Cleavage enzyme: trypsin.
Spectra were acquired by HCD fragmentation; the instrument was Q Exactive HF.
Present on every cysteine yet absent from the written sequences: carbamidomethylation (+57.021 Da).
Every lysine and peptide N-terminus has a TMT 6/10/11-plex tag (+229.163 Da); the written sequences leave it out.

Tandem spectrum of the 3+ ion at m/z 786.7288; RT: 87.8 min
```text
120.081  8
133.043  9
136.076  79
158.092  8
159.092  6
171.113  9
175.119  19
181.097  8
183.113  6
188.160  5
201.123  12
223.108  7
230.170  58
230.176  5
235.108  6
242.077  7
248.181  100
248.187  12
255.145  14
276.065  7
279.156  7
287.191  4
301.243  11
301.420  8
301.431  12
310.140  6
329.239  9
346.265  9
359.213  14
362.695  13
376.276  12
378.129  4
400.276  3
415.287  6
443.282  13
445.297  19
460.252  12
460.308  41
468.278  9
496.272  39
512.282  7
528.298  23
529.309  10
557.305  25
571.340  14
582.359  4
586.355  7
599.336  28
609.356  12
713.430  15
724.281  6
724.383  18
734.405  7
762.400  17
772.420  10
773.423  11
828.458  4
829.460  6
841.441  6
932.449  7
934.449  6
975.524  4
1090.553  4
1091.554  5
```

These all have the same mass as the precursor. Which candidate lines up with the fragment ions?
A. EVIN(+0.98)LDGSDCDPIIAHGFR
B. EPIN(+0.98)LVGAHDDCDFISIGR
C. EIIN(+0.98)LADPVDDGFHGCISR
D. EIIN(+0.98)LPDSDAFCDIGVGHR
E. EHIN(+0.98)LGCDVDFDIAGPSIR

E.

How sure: 99%
Annotation: 175.12 y1 | 529.31 y5 | 713.43 y7 | 828.46 y8 | 975.52 y9 | 1090.55 y10 | 359.21 b1 | 496.27 b2 | 609.36 b3 | 724.38 b4 | 362.70 b4(2+) | 158.09 y1-17 | 512.28 y5-17 | 468.28 a2 | 378.13 int. DFD | 120.08 Imm-F | 133.04 Imm-C(cam) | 230.17 cleaved tag